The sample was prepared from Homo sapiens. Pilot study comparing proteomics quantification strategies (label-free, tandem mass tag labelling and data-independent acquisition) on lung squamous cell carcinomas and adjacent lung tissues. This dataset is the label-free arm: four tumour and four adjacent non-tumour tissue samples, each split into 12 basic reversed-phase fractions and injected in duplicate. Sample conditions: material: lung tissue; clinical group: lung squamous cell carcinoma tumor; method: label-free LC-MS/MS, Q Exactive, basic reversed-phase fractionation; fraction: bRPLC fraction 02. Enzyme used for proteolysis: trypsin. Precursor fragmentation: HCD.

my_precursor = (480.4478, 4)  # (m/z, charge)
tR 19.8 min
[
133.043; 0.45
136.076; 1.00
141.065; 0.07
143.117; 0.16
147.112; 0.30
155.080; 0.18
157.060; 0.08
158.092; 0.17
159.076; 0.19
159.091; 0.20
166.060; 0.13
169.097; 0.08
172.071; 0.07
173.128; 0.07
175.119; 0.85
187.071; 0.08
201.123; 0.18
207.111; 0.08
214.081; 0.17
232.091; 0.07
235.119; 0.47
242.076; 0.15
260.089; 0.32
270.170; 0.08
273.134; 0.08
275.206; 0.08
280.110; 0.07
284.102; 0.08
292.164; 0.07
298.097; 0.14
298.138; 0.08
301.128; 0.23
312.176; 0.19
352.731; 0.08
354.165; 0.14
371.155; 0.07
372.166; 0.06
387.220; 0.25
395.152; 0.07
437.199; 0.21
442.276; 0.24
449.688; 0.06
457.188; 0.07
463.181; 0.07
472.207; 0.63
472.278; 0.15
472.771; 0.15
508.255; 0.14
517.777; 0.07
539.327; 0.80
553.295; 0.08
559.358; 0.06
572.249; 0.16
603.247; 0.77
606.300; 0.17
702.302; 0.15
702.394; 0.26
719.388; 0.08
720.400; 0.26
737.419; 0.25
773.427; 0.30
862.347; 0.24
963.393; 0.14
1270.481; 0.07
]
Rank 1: [+43.0058]-AYHPHC[+57.0215]FTC[+57.0215]VMC[+57.0215]HR, secure
Formula: C80H115N27O21S4; Monoisotopic mass: 1917.7644 Da; Error: -1.2 ppm; Explained intensity: 35%; Backbone bonds with an ion: 7 of 13; Precursor neutral mass: 1917.762 Da; Order not shown by the fragments: A1-H5, C6-F7, C9-V10
Peak annotations:
[
133.043; 0.45 <imm(C(cam))>
136.076; 1.00 <imm(Y)>
141.065; 0.07 <none>
143.117; 0.16 <none>
147.112; 0.30 <none>
155.080; 0.18 <none>
157.060; 0.08 <none>
158.092; 0.17 <y1-NH3+>
159.076; 0.19 <none>
159.091; 0.20 <none>
166.060; 0.13 <none>
169.097; 0.08 <none>
172.071; 0.07 <none>
173.128; 0.07 <none>
175.119; 0.85 <y1+>
187.071; 0.08 <none>
201.123; 0.18 <none>
207.111; 0.08 <none>
214.081; 0.17 <none>
232.091; 0.07 <none>
235.119; 0.47 <none>
242.076; 0.15 <none>
260.089; 0.32 <none>
270.170; 0.08 <none>
273.134; 0.08 <none>
275.206; 0.08 <none>
280.110; 0.07 <none>
284.102; 0.08 <none>
292.164; 0.07 <none>
298.097; 0.14 <none>
298.138; 0.08 <none>
301.128; 0.23 <none>
312.176; 0.19 <y2+>
352.731; 0.08 <none>
354.165; 0.14 <none>
371.155; 0.07 <none>
372.166; 0.06 <none>
387.220; 0.25 <none>
395.152; 0.07 <none>
437.199; 0.21 <none>
442.276; 0.24 <none>
449.688; 0.06 <none>
457.188; 0.07 <none>
463.181; 0.07 <none>
472.207; 0.63 <y3+>
472.278; 0.15 <none>
472.771; 0.15 <none>
508.255; 0.14 <none>
517.777; 0.07 <none>
539.327; 0.80 <none>
553.295; 0.08 <none>
559.358; 0.06 <none>
572.249; 0.16 <none>
603.247; 0.77 <y4+>
606.300; 0.17 <none>
702.302; 0.15 <none>
702.394; 0.26 <none>
719.388; 0.08 <none>
720.400; 0.26 <none>
737.419; 0.25 <none>
773.427; 0.30 <none>
862.347; 0.24 <y6+>
963.393; 0.14 <y7+>
1270.481; 0.07 <y9+>
]